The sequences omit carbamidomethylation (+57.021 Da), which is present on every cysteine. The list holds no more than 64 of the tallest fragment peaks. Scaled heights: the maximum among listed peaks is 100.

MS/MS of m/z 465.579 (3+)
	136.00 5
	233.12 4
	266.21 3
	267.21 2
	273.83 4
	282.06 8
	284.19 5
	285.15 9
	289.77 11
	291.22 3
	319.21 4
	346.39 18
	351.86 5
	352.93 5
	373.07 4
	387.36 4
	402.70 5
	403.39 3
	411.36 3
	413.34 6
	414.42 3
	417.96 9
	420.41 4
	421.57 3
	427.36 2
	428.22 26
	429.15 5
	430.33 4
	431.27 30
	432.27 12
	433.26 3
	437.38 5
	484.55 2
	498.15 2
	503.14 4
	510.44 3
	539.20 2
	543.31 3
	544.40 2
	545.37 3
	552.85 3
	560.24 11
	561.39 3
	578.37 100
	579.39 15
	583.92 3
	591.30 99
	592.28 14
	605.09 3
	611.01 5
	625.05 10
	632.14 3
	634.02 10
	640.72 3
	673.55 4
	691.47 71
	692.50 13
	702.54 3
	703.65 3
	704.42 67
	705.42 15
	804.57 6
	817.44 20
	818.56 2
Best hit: (fo)-DRQYLLFFHK
Est. probability: 85%
Modified residues: formylation on the N-terminus
Bond coverage: 8 of 9
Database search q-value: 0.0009
What each peak is: y_2-H2O (266.21); y_2 (284.19); y_4^2 (289.77); y_5^2 (346.39); y_9^3 (417.96); b_3 (428.22); b_3 M+1 (429.15); y_3 (431.27); y_3 M+1 (432.27); y_4 (578.37); y_4 M+1 (579.39); b_4 (591.30); b_4 M+1 (592.28); b_9^2 (625.05); y_5 (691.47); y_5 M+1 (692.50); b_5 (704.42); b_5 M+1 (705.42); y_6 (804.57); b_6 (817.44); b_6 M+1 (818.56)

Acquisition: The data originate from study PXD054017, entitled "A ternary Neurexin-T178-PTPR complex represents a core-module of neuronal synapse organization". The study's record names Mus musculus and Rattus norvegicus. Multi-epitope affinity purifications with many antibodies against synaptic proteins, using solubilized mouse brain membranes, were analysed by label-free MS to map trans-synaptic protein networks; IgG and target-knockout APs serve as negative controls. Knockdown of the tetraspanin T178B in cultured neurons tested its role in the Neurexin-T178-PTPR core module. Sample details: material: brain membrane fraction; treatment: affinity purification with anti-NRX1-3; method: Orbitrap Elite, CID top10. The protease here was trypsin. Fragmentation = CID. Fragment tolerance: 0.5 m/z.